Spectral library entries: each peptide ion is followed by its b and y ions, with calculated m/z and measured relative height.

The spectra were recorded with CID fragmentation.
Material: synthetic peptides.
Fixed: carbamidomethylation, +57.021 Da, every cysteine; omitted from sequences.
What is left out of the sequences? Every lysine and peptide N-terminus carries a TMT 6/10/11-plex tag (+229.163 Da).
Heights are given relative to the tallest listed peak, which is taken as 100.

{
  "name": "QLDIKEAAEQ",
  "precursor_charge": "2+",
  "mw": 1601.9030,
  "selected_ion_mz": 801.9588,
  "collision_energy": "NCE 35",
  "msms": [[358.229,9,"b1"],[471.313,8,"b2"],[528.845,13,"b5++"],[586.340,49,"b3"],[593.366,24,"b6++"],[628.884,36,"b7++"],[664.403,56,"b8++"],[699.424,13,"b4"],[728.924,100,"b9++"],[904.494,11,"y6"],[1017.578,37,"y7"],[1056.682,2,"b5"],[1132.605,9,"y8"],[1185.724,2,"b6"],[1245.689,9,"y9"],[1256.761,2,"b7"],[1327.799,2,"b8"],[1456.841,2,"b9"]]
}

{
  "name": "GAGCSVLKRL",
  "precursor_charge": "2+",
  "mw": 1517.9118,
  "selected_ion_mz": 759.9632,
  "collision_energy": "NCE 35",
  "msms": [[287.192,4,"b1"],[288.203,2,"y2"],[358.229,6,"b2"],[415.250,3,"b3"],[429.310,1,"y5++"],[472.826,2,"y6++"],[552.842,2,"y7++"],[575.281,5,"b4"],[581.352,4,"y8++"],[616.871,19,"y9++"],[645.461,16,"y3"],[662.313,10,"b5"],[694.416,100,"b9++"],[857.613,5,"y5"],[874.465,7,"b7"],[944.645,8,"y6"],[1104.676,3,"y7"],[1161.698,12,"y8"],[1231.723,6,"b8"],[1232.735,9,"y9"]]
}

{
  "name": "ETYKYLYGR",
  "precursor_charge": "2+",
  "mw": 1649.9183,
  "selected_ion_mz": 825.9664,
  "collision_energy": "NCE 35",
  "msms": [[359.213,19,"b1"],[395.204,9,"y3"],[460.260,40,"b2"],[490.794,13,"b4++"],[508.288,10,"y4"],[514.808,5,"y6++"],[572.326,36,"b5++"],[596.340,9,"y7++"],[623.324,11,"b3"],[628.868,60,"b6++"],[646.864,100,"y8++"],[671.351,23,"y5"],[710.400,63,"b7++"],[738.911,46,"b8++"],[980.582,21,"b4"],[1028.609,16,"y6"],[1143.645,19,"b5"],[1191.672,18,"y7"],[1256.729,17,"b6"],[1292.720,34,"y8"],[1419.792,12,"b7"],[1476.814,38,"b8"]]
}

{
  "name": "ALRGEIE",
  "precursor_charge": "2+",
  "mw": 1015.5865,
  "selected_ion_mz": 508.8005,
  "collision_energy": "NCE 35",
  "msms": [[148.060,2,"y1"],[261.145,8,"y2"],[301.207,5,"b1"],[314.211,5,"b4++"],[378.732,100,"b5++"],[414.291,9,"b2"],[435.274,46,"b6++"],[447.209,2,"y4"],[570.393,3,"b3"],[603.310,3,"y5"],[627.414,1,"b4"],[716.394,5,"y6"],[756.457,3,"b5"],[869.541,3,"b6"]]
}

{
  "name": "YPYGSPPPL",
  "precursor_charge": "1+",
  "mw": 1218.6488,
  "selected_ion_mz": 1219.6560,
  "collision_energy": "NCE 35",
  "msms": [[393.234,10,"b1"],[423.260,17,"y4"],[490.286,1,"b2"],[653.350,7,"b3"],[710.371,15,"b4"],[797.403,100,"b5"],[827.430,35,"y8"],[894.456,3,"b6"],[991.509,2,"b7"]]
}

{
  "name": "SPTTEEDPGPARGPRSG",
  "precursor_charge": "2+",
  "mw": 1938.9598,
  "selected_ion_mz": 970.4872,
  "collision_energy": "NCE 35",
  "msms": [[317.202,2,"b1"],[473.247,1,"y5"],[476.260,2,"y10++"],[745.393,3,"b5"],[812.390,2,"y16++"],[874.436,5,"b6"],[889.455,1,"b15++"],[951.512,100,"y10"],[989.462,100,"b7"],[1066.539,2,"y11"]]
}

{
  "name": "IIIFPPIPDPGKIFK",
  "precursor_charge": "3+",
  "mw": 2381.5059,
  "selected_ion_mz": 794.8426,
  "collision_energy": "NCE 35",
  "msms": [[343.254,3,"b1"],[376.276,1,"y1"],[456.338,5,"b2"],[497.347,1,"y4++"],[523.344,2,"y2"],[569.422,8,"b3"],[574.384,100,"y6++"],[636.428,1,"y3"],[680.424,6,"y8++"],[716.491,18,"b4"],[785.492,1,"y10++"],[834.018,26,"y11++"],[874.050,1,"b12++"],[907.553,7,"y12++"],[964.095,2,"y13++"],[993.686,2,"y4"],[1020.637,3,"y14++"],[1023.680,3,"b7"],[1147.760,6,"y6"],[1235.760,16,"b9"],[1359.840,2,"y8"]]
}

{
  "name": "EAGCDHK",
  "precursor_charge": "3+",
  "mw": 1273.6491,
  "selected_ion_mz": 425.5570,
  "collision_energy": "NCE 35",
  "msms": [[257.171,65,"y2++"],[314.684,15,"y3++"],[359.213,17,"b1"],[376.276,100,"y1"],[394.700,9,"y4++"],[430.250,7,"b2"],[450.198,30,"b6++"],[458.729,50,"y6++"],[487.271,17,"b3"],[513.335,29,"y2"],[628.362,6,"y3"],[647.302,14,"b4"],[762.329,54,"b5"]]
}